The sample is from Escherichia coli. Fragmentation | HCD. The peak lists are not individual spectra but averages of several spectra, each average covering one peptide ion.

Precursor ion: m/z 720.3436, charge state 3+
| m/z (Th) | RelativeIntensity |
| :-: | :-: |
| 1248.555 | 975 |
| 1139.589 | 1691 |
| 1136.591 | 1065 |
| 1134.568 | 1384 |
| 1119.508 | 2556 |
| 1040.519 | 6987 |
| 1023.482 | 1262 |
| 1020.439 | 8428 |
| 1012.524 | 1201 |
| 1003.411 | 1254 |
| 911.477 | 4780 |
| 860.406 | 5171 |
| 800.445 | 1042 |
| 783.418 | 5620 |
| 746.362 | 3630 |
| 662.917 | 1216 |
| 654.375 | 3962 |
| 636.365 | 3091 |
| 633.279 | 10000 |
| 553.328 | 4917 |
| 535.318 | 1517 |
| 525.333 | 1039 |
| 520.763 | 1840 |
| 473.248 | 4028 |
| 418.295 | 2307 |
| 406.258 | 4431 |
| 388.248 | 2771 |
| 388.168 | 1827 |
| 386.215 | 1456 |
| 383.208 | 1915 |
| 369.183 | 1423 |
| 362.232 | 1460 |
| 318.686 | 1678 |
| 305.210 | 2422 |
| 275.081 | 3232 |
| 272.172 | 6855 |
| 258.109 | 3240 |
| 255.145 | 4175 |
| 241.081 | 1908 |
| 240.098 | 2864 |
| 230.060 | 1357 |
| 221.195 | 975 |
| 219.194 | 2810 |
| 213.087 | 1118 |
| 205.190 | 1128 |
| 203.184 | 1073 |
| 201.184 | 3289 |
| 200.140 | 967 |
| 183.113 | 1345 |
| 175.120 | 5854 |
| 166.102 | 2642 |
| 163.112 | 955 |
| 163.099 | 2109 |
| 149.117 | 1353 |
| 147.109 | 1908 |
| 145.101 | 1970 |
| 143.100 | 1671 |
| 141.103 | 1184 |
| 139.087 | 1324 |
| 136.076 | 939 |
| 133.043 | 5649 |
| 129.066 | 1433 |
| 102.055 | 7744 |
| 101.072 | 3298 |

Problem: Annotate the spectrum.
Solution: y1 +R (175.120); y2 +P (272.172); y3 +N (386.215); y4 +S (473.248); y5 +C[Carbamidomethyl] (633.279); y6 +I (746.362); y7 +N (860.406); y8 +C[Carbamidomethyl] (1020.439); y9 +V (1119.508); y10 +E (1248.555); b1 +[iTRAQ8plex]-T (406.258); b2 +F (553.328); b3 +T (654.375); b4 +E (783.418); b5 +Q (911.477); b6 +E (1040.519); b7 +V (1139.589); y2-NH3 (255.145); y3-NH3 (369.183); y8-NH3 (1003.411); b2-H2O (535.318); b3-H2O (636.365); b6-NH3 (1023.482); a2 (525.333); a6 (1012.524); int EQ-H2O (240.098); int EQ (258.109); int C[Carbamidomethyl]N (275.081); int C[Carbamidomethyl]NI (388.168); imm Q (101.072); imm E (102.055); imm C(cam) (133.043); cleaved tag (305.210)

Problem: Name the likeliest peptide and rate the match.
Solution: {"[iTRAQ8plex]-TFTEQEVC[Carbamidomethyl]NIC[Carbamidomethyl]SNPR": "near certain, 99%"}